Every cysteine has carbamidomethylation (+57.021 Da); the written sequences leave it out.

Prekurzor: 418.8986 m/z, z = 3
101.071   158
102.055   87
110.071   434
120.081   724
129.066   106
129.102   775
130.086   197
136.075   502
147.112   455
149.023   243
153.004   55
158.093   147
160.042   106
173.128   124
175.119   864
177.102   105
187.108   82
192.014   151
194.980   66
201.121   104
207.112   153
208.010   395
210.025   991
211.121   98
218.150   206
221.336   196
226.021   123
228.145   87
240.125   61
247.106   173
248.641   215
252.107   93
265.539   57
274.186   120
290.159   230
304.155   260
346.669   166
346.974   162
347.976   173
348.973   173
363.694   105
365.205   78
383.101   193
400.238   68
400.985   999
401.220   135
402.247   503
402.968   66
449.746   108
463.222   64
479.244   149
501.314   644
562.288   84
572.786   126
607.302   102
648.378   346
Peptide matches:
* ARHNQFVQVR (confidence 0.99)
Formula: C54H87N21O14
Calculated monoisotopic mass: 1253.6741 Da
Precursor error: -0.1 ppm
Neutral mass: 1253.674 Da
Order not fixed by the main ion series: A1-R2
Fragment annotation: 101.071 (immonium Q), 110.071 (immonium H), 120.081 (immonium F), 158.093 (y1-NH3), 175.119 (y1), 211.121 (b2-NH3), 228.145 (b2), 240.125 (b4++), 274.186 (y2), 304.155 (b5++), 365.205 (b3), 402.247 (y3), 479.244 (b4), 501.314 (y4), 607.302 (b5), 648.378 (y5)

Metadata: Protease used: trypsin. Measurements were performed with Orbitrap Fusion as the instrument. The peak lists were processed by MaxQuant, which moves fragments of known charge to their 1+ m/z.